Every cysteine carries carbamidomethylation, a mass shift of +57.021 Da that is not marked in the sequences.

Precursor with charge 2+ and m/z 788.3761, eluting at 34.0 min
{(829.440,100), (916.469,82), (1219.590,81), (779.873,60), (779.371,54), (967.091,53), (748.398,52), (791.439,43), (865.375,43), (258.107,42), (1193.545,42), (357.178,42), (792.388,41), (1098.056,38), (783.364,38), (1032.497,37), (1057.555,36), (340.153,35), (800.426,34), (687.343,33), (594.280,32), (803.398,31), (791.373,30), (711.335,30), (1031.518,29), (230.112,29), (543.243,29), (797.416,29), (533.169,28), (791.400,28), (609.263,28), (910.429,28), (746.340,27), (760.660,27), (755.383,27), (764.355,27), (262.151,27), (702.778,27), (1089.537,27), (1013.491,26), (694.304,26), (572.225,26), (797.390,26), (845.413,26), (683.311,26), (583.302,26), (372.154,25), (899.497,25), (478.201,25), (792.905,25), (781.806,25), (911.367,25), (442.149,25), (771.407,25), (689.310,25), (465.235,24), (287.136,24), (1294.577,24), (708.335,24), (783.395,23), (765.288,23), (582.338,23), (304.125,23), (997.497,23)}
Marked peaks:
ion	m/z
y7	829.440
y8	916.469
y11	1219.590
precursor-NH3^2	779.873
precursor-H2O^2	779.371
b2	258.107
b3	357.178
b3-NH3	340.153
y9	1031.518
a2	230.112
y2	262.151
y9-H2O	1013.491
Best hit: QEVSTDSPIELDSR, very likely
Mods: none
Calculated monoisotopic mass: 1574.7424 Da
Error: -3.0 ppm
Backbone bonds with an ion: 6 of 13
Observed mass: 1574.738 Da

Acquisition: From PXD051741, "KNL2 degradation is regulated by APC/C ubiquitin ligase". Biological source: Arabidopsis thaliana. Conditions of this sample: extract: IgG bead affinity purification, in-gel tryptic digest. For digestion, trypsin was used. Analysis was carried out on maXis.